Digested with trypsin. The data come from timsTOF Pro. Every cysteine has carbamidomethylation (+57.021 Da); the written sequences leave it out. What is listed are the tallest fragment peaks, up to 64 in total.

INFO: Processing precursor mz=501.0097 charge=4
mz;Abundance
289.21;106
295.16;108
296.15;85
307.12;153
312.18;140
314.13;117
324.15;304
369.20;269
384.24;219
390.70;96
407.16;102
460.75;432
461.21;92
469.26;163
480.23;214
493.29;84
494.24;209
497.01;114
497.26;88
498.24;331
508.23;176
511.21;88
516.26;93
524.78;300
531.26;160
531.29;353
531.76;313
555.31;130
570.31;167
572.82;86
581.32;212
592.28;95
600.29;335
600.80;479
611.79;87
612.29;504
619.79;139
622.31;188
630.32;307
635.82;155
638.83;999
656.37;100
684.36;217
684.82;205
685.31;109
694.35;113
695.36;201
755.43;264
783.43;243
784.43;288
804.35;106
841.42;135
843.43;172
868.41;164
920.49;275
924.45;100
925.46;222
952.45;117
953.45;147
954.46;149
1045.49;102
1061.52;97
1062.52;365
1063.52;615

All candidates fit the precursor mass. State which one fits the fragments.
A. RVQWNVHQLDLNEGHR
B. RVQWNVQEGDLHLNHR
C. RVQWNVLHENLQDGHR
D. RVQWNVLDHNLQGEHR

RVQWNVHQLDLNEGHR, labeled A. How many b and y ions match? 13 for A, 5 for B, 8 for C and 6 for D.

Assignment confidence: firm
Annotated peaks: 312.18 y2+ +HR; 369.20 y3+ +G; 498.24 y4+ +E; 612.29 y5+ +N; 384.24 b3+ +RVQ; 570.31 b4+ +W; 684.36 b5+ +N; 783.43 b6+ +V; 920.49 b7+ +H; 460.75 b7++; 524.78 b8++ +Q; 581.32 b9++ +L; 638.83 b10++ +D; 295.16 y2-NH3+; 480.23 y4-H2O+; 1063.52 y9-H2O+; 600.80 y10-H2O++; 516.26 b8-NH3++; 572.82 b9-NH3++; 630.32 b10-NH3++; 755.43 a6+; 494.24 int. HQLD